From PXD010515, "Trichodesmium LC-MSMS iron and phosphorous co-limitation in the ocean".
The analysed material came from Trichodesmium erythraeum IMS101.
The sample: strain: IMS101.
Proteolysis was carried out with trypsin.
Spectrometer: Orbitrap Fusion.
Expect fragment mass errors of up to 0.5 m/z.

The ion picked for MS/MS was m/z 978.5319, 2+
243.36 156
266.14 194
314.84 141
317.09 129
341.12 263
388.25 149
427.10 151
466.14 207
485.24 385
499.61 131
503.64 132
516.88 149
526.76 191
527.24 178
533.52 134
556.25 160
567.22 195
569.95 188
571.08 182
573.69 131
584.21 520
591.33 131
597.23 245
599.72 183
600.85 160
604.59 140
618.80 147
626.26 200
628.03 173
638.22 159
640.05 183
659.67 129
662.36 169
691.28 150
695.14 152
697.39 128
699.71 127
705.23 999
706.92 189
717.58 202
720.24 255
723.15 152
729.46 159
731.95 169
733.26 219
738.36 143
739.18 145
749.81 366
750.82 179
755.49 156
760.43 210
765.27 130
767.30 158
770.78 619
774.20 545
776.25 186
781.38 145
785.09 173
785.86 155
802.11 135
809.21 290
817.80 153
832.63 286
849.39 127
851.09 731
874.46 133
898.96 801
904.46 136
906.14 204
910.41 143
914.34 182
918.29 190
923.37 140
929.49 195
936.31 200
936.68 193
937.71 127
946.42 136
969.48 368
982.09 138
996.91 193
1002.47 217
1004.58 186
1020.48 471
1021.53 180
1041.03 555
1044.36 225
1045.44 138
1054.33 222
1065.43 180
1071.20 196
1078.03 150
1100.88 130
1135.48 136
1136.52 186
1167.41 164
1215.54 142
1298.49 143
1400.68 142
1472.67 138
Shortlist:
1. EILEAHKDPLIIGGEGHK: very strong, 99%
Mods: none | Elemental formula: C87H142N24O27 | Calculated mass: 1955.0476 Da | Precursor error: +0.8 ppm | Cleavages seen: 9 of 17 | Observed mass: 1955.049 Da
Peak assignments: y2-H2O = 266.14, y3 = 341.12, b4 = 485.24, y5 = 527.24, b5 = 556.25, y6-NH3 = 567.22, y6 = 584.21, y7 = 697.39, b8-H2O = 918.29, y9 = 923.37, b8 = 936.31, precursor-H2O++ = 969.48, y10 = 1020.48, y10 isotope = 1021.53, y11 = 1135.48, y13 = 1400.68